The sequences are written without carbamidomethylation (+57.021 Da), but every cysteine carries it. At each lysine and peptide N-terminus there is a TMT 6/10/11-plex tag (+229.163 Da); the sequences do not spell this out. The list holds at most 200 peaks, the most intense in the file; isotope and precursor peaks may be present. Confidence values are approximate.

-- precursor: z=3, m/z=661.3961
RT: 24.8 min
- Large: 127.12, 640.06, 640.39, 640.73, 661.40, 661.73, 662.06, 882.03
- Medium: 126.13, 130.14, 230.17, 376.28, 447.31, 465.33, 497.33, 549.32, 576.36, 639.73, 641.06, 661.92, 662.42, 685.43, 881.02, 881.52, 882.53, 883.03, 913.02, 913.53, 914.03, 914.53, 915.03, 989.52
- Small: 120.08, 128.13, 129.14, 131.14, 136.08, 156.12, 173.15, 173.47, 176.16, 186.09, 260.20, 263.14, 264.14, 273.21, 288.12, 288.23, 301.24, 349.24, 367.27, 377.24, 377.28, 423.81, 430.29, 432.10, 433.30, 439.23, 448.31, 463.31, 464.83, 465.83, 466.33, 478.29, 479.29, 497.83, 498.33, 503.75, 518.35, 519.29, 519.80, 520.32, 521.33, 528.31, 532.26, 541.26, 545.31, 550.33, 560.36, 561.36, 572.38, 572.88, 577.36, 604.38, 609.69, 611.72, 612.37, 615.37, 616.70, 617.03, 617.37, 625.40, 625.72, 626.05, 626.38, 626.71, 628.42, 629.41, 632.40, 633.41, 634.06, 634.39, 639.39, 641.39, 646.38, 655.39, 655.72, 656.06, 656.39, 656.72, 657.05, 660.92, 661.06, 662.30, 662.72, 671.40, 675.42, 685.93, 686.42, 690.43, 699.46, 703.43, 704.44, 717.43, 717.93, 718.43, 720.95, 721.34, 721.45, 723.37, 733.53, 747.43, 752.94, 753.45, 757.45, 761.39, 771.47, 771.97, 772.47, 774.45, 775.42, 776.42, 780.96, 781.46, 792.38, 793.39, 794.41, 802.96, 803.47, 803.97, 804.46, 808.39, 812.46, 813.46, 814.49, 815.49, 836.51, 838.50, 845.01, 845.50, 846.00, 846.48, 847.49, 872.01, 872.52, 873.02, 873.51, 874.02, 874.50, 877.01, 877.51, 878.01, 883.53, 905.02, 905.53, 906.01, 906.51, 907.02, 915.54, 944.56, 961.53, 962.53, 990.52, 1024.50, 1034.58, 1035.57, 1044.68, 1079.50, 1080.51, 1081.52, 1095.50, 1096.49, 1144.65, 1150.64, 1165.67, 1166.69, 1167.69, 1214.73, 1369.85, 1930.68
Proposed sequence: FTAPEVDM[Oxidation]LKK
Conf.: 0.90
PTMs: oxidation on M8
Molecular formula: C82[13C]12H155N16[15N]3O24S
Cleavages seen: 9 of 10
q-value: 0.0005
Observed mass: 1981.166 Da
Order not fixed by the main ion series: V6-D7
Fragment annotation: 376.28 y1, 733.53 y2, 367.27 y2^2, 423.81 y3^2, 497.33 y4^2, 604.38 y6^2, 717.43 y8^2, 803.47 y10^2, 377.24 b1, 478.29 b2, 549.32 b3, 646.38 b4, 775.42 b5, 989.52 b7, 465.33 y4-64^2, 1044.68 y5-64, 572.38 y6-64^2, 1369.85 y8-64, 685.43 y8-64^2, 771.47 y10-64^2, 349.24 a1, 521.33 a3, 961.53 a7, 640.06 precursor-64^3, 655.39 precursor-18^3, 661.40 precursor^3, 120.08 Imm-F, 230.17 intact tag, 126.13 tag reporter, 127.12 tag reporter, 128.13 tag reporter, 129.14 tag reporter, 130.14 tag reporter, 131.14 tag reporter, 377.28 y1 isotope, 465.83 y4-64^2 isotope, 466.33 y4-64^2 2nd isotope, 479.29 b2 isotope, 497.83 y4^2 isotope, 498.33 y4^2 2nd isotope, 550.33 b3 isotope, 572.88 y6-64^2 isotope, 640.39 precursor-64^3 isotope, 640.73 precursor-64^3 2nd isotope, 641.06 precursor-64^3 3rd isotope, 655.72 precursor-18^3 isotope, 656.06 precursor-18^3 2nd isotope, 661.73 precursor^3 isotope, 662.06 precursor^3 2nd isotope, 685.93 y8-64^2 isotope, 717.93 y8^2 isotope, 718.43 y8^2 2nd isotope, 771.97 y10-64^2 isotope, 772.47 y10-64^2 2nd isotope, 776.42 b5 isotope, 803.97 y10^2 isotope, 962.53 a7 isotope, 990.52 b7 isotope

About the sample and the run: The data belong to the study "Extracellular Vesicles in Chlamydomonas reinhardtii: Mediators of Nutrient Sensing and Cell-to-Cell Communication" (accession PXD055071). Species sampled: Chlamydomonas reinhardtii. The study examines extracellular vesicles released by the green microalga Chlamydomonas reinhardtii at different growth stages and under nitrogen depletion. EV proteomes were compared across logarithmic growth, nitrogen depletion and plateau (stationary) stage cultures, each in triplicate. Conditions of this sample: material: extracellular vesicles from culture medium. Digestion was done with trypsin. Fragmentation was carried out by HCD, with Orbitrap Fusion as the instrument.